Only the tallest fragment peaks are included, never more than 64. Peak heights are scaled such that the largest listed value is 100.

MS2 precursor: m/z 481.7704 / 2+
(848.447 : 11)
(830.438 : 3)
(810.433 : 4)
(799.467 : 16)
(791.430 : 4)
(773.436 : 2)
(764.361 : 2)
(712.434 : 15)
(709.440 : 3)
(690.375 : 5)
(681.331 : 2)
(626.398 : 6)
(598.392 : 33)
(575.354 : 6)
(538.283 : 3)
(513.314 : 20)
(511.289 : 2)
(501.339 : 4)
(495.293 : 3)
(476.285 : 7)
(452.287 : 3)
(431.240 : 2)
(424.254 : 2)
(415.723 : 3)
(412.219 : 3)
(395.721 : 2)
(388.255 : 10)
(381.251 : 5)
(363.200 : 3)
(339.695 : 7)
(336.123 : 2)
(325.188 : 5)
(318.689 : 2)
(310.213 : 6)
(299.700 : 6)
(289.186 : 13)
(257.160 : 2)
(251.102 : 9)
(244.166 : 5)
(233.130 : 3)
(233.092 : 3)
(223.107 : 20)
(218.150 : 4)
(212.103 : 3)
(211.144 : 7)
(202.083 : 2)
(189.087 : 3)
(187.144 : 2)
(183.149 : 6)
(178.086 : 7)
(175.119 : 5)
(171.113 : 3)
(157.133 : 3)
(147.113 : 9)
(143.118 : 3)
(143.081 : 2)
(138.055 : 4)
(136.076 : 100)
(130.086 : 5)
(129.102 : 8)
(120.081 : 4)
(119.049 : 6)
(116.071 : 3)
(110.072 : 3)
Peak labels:
ion	m/z
y1	147.113
y2	218.150
y3	289.186
y4	388.255
y5	501.339
y6	598.392
y6++	299.700
y7	712.434
y8	799.467
b2	251.102
y1-H2O	129.102
y1-NH3	130.086
b2-H2O	233.092
a2	223.107
internal AA	143.081
internal PL-CO	183.149
internal SN	202.083
internal PL	211.144
internal NP	212.103
internal PLV	310.213
internal NPL	325.188
internal PLVA	381.251
internal SNPL	412.219
internal NPLV	424.254
internal PLVAA	452.287
imm. Y	136.076
Proposed peptides:
1) YSNPLVAAK: near certain
Modifications: none | Mass error: +3.1 ppm | Intensity explained: 65% | Bonds covered: 8 of 8 | Observed mass: 961.526 Da
Apparently also in the isolation window: IGTDVLSTR/2 at m/z 481.27, with b2 171.113, y1 175.119, y3 363.200, y4 476.285, y5 575.354, y6 690.375, y7 791.430, y8 848.447

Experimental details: Sample organism: Homo sapiens. Conditions of this sample: fraction: 05. Fragmentation: HCD.